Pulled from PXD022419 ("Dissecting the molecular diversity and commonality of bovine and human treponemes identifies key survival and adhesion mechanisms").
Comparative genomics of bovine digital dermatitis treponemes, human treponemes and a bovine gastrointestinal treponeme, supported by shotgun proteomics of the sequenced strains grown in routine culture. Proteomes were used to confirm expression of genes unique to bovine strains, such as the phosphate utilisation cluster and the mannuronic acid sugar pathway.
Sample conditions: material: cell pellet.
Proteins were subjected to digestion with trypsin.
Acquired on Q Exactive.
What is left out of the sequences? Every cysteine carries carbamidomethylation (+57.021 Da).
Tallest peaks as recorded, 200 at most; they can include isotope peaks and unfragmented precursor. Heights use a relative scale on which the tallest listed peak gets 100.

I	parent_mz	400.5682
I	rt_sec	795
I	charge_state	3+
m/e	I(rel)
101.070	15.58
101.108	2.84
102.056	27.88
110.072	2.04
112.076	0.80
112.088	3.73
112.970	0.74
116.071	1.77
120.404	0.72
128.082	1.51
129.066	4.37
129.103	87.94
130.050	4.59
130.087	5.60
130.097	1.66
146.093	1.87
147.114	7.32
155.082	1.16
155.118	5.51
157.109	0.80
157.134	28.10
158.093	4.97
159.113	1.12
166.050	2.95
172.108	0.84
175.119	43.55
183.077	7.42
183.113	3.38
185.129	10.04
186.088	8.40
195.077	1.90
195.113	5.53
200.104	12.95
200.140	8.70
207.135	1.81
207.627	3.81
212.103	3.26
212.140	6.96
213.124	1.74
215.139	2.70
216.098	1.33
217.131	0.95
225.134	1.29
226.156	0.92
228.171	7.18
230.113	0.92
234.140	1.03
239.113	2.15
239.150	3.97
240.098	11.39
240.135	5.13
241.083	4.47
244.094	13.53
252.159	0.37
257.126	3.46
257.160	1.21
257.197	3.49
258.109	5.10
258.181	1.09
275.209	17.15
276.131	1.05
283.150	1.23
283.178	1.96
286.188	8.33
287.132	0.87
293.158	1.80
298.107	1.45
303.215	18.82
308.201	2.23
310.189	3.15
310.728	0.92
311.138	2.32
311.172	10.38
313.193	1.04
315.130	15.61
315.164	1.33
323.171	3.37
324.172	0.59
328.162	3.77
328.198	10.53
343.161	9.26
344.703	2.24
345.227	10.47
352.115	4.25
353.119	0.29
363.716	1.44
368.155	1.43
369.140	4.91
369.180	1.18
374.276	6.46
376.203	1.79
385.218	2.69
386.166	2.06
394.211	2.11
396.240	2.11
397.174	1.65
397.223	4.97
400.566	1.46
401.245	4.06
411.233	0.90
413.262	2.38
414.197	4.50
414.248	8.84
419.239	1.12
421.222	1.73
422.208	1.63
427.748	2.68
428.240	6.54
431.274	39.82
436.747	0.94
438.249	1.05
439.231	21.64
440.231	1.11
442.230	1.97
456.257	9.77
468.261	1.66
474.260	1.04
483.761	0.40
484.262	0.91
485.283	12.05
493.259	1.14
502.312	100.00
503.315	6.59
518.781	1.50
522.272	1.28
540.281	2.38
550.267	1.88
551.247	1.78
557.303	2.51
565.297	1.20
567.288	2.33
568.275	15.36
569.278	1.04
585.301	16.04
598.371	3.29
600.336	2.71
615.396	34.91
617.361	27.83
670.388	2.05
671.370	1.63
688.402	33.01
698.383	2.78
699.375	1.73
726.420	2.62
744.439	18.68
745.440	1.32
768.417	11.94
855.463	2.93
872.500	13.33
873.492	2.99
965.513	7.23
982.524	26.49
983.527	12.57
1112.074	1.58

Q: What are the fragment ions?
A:
mz,ion
175.119,y1 +R
303.215,y2 +K
431.274,y3 +Q
502.312,y4 +A
615.396,y5 +L
308.201,y5²⁺
744.439,y6 +E
872.500,y7 +Q
436.747,y7²⁺
200.140,b2 +KA
328.198,b3 +Q
456.257,b4 +Q
585.301,b5 +E
293.158,b5²⁺
698.383,b6 +L
385.218,b7²⁺ +A
157.109,y1-H2O
158.093,y1-NH3
286.188,y2-NH3
413.262,y3-H2O
414.248,y3-NH3
207.627,y3-NH3²⁺
485.283,y4-NH3
598.371,y5-NH3
726.420,y6-H2O
363.716,y6-H2O²⁺
855.463,y7-NH3
427.748,y7-H2O²⁺
428.240,y7-NH3²⁺
183.113,b2-NH3
310.189,b3-H2O
311.172,b3-NH3
438.249,b4-H2O
439.231,b4-NH3
567.288,b5-H2O
568.275,b5-NH3
101.108,a1
557.303,a5
670.388,a6
400.566,precursor³⁺
157.134,int. LA-CO
172.108,int. AQ-CO
185.129,int. LA
200.104,int. AQ
230.113,int. QE-CO
240.098,int. QE-H2O
257.126,int. QQ
257.160,int. QK
258.109,int. QE
328.162,int. AQQ
368.155,int. QQE-H2O
386.166,int. QQE
442.230,int. QELA
101.070,imm. Q
102.056,imm. E
112.088,imm. R-NH3
440.231,b4-NH3 13C
503.315,y4 13C
569.278,b5-NH3 13C
745.440,y6 13C

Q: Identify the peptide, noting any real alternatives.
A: KAQQELAQKR
Match confidence: 99%

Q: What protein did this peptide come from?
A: Tetratricopeptide repeat protein (Modular protein) (TPHV1_40136, A0A0B7GVW0, Treponema phagedenis), residues 200 to 209; number of other genes with the same peptide: 1.

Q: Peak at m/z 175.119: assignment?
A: m/z 175.119 is assigned as y1, that is, the last residue (R), charge 1+.

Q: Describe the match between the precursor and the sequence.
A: Compared with the calculated m/z (400.5667), the error amounts to +3.8 ppm.